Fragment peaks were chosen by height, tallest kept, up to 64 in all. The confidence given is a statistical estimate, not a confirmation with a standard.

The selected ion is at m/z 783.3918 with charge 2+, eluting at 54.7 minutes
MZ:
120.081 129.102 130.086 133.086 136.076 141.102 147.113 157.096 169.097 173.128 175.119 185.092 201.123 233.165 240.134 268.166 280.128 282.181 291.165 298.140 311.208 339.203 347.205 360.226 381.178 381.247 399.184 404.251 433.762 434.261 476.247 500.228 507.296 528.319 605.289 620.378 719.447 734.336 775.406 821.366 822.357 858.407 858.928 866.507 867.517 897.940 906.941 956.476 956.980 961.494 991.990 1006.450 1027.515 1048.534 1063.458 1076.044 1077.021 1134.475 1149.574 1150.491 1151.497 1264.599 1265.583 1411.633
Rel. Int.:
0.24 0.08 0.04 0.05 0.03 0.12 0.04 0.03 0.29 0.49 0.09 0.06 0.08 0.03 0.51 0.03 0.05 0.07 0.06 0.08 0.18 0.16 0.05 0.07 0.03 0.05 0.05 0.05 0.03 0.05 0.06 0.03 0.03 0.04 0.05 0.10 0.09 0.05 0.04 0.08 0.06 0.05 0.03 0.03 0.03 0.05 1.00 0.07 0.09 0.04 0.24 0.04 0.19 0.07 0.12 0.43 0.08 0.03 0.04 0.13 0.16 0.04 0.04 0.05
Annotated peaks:
147.113 y1 +K
291.165 y3 +GS
404.251 y4 +L
775.406 y7 +EEL
961.494 y8 +W
1048.534 y9 +S
1149.574 y10 +T
129.102 y1-18
130.086 y1-17
298.140 b3-18
399.184 b4-18
500.228 b5-18
Leading candidate: (ac)-ATTTTSWEELLGSK
Posterior probability: 0.90
Modifications: acetylation on the N-terminus
Bonds covered: 7 of 13
From protein: Phospholipase A1-IIdelta (At2g42690, Q9SJI7)
Observed mass: 1564.769 Da
Order taken from the database: A1-T4, E8-L10, G12-S13

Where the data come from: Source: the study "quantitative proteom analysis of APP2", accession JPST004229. Sample origin: Arabidopsis thaliana. The peptides result from digestion with trypsin. Instrument used: Orbitrap Exploris 480. Fragmentation used: HCD.